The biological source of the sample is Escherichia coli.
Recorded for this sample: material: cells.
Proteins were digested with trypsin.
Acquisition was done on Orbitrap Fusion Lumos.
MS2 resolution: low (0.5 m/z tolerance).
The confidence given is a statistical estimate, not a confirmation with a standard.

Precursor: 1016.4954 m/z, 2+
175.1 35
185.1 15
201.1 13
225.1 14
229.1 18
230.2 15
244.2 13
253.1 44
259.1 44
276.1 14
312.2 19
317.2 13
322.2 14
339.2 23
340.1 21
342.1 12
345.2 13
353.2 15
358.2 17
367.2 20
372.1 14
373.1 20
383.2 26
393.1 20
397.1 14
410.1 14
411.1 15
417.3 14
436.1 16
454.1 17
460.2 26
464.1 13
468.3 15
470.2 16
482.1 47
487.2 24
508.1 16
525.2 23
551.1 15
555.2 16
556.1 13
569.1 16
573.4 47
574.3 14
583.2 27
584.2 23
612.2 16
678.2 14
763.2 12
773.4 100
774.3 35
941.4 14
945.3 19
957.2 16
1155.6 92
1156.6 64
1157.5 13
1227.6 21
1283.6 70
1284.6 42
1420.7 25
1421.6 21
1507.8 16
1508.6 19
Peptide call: [Carbamyl]-AGTHDSHGAPLGDAEIALTR
P(correct): 55%
Other contenders: none
Explained peaks:
175.1 35 y1
185.1 15 none
201.1 13 none
225.1 14 none
229.1 18 none
230.2 15 none
244.2 13 none
253.1 44 none
259.1 44 y2-NH3
276.1 14 y2
312.2 19 none
317.2 13 none
322.2 14 none
339.2 23 none
340.1 21 none
342.1 12 none
345.2 13 none
353.2 15 none
358.2 17 none
367.2 20 none
372.1 14 y3-NH3
373.1 20 none
383.2 26 none
393.1 20 none
397.1 14 none
410.1 14 b4
411.1 15 none
417.3 14 none
436.1 16 none
454.1 17 none
460.2 26 y4
464.1 13 none
468.3 15 none
470.2 16 none
482.1 47 none
487.2 24 none
508.1 16 none
525.2 23 b5
551.1 15 none
555.2 16 none
556.1 13 none
569.1 16 none
573.4 47 y5
574.3 14 y5+i
583.2 27 none
584.2 23 none
612.2 16 b6
678.2 14 none
763.2 12 none
773.4 100 y7
774.3 35 y7+i
941.4 14 none
945.3 19 y9
957.2 16 none
1155.6 92 y11
1156.6 64 y11+i
1157.5 13 none
1227.6 21 none
1283.6 70 y13
1284.6 42 y13+i
1420.7 25 y14
1421.6 21 y14+i
1507.8 16 y15
1508.6 19 y15+i